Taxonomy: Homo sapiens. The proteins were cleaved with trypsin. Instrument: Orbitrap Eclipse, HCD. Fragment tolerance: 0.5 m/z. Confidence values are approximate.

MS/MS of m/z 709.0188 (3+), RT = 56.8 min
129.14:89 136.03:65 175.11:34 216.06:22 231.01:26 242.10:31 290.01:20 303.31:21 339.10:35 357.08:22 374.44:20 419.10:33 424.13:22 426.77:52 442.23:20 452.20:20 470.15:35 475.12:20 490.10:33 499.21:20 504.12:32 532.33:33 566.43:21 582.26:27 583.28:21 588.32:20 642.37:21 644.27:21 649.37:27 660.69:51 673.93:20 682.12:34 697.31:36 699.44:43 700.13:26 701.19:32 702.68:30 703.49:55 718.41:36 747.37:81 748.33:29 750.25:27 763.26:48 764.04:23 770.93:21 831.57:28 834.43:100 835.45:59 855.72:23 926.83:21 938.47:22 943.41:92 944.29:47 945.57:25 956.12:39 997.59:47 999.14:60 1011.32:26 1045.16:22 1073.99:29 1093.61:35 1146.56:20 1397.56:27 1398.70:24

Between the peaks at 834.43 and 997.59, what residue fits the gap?
Difference 163.16, in line with tyrosine (Y) (residue mass 163.06).

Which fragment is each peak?
175.11,y1 +R
419.10,y3 +ED
532.33,y4 +L
747.37,y6 +SQ
374.44,y6++
834.43,y7 +S
997.59,y8 +Y
499.21,y8++
1397.56,y12
699.44,y12++
763.26,y13++ +K
926.83,y16++ +TLL
999.14,y18++ +SG
216.06,b2 +QS
357.08,b4-NH3
582.26,b6-H2O
136.03,Imm-Y
748.33,y6 iso1
835.45,y7 iso1
1398.70,y12 iso1

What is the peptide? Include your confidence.
1. QSGTLLKPTDSYSSQLEDR, 99%

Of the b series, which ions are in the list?
b2.